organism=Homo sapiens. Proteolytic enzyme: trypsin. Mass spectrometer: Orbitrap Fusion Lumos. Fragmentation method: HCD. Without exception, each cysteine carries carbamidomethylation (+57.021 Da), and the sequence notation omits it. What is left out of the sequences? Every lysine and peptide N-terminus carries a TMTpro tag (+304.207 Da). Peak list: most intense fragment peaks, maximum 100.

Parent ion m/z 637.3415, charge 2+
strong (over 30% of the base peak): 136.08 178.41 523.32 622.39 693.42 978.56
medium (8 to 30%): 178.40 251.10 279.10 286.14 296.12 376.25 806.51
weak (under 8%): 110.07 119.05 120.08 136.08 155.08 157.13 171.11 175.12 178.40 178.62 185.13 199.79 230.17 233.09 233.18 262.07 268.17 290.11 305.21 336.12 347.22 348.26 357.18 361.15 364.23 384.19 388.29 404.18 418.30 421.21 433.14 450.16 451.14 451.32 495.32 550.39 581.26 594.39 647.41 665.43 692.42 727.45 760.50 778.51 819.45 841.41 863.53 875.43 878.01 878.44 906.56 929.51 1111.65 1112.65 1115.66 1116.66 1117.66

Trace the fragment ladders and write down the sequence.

The precursor has m/z 637.3415 and charge 2+, which gives a neutral mass of 1272.668 Da.

From a start of one proton (1.007), the b ions read from the N-terminal end:
b1 376.25: +375.24 = A with the terminal +304.21
b2 523.32: +147.07 = F
b3 622.39: +99.07 = V
b4 693.42: +71.03 = A
b5 806.51: +113.09 = L/I
b6 863.53: +57.02 = G
b7 978.56: +115.03 = D
Interval from the last b ion to the full peptide (MH+ less H2O): 277.11 = possibly N + Y

Putting the steps together: AFVALGD[277.11 Da]. This is not a full sequence. Each L may be isoleucine.

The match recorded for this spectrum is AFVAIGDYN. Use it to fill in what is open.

277.11: YN, 277.106 by calculation
Whole peptide: calculated 1272.667 Da, measured 1272.668.

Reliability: near certain, 99%
Peaks accounted for: {"y2": 296.12, "y5": 581.26, "b1": 376.25, "b2": 523.32, "b3": 622.39, "b4": 693.42, "b5": 806.51, "b6": 863.53, "b7": 978.56, "y2-NH3": 279.10, "y4-H2O": 450.16, "y4-NH3": 451.14, "a1": 348.26, "a2": 495.32, "a3": 594.39, "a4": 665.43, "a5": 778.51, "AI-CO internal": 157.13, "VA internal": 171.11, "AI internal": 185.13, "IGD internal": 286.14, "GDY internal": 336.12, "AIGD internal": 357.18, "F immonium": 120.08, "Y immonium": 136.08, "cleaved tag": 305.21}